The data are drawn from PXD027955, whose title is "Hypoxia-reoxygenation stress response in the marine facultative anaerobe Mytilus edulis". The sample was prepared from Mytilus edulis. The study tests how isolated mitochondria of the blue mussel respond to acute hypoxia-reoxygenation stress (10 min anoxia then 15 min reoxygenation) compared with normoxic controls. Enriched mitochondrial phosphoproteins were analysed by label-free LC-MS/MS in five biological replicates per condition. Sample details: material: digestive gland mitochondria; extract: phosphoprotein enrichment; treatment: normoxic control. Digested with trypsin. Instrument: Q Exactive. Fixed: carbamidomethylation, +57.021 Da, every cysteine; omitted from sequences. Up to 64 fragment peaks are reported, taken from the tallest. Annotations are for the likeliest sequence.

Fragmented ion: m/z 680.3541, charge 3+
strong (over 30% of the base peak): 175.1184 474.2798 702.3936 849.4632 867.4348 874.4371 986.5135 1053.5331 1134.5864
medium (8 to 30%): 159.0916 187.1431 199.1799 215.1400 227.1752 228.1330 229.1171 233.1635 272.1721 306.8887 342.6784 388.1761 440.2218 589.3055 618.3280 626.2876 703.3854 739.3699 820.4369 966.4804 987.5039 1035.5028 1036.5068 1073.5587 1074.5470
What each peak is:
* 175.1184 = y1
* 474.2798 = y3
* 589.3055 = y4
* 702.3936 = y5
* 849.4632 = y6
* 986.5135 = y7
* 1073.5587 = y8
* 820.4369 = y13^2
* 618.3280 = y15^3
* 626.2876 = b6
* 739.3699 = b7
* 867.4348 = b8
* 1053.5331 = b10
* 1035.5028 = b10-H2O
* 1036.5068 = b10-NH3
* 228.1330 = QV internal
* 229.1171 = LD internal
* 440.2218 = GRPE internal
* 159.0916 = Imm-W
Peptide: AN[+0.9840]GRPEIQVSHFLDWLR
Est. probability: 90%
Not ruled out: none found
Calculated monoisotopic mass: 2038.0385 Da; Error: +1.0 ppm; Cleavages seen: 12 of 16; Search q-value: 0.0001; Protein match: Dystrophin, isoforms A/C/F/G/H,Dystrophin-related protein 2,Utrophin,Dystrophin,Dystrophin, isoform E,Dystrophin, isoform B,Dystrophin, isoform D (MEDL_12106, A0A8S3QP07); Protein positions: 513-529; Organism: Mytilus edulis; Neutral mass: 2038.040 Da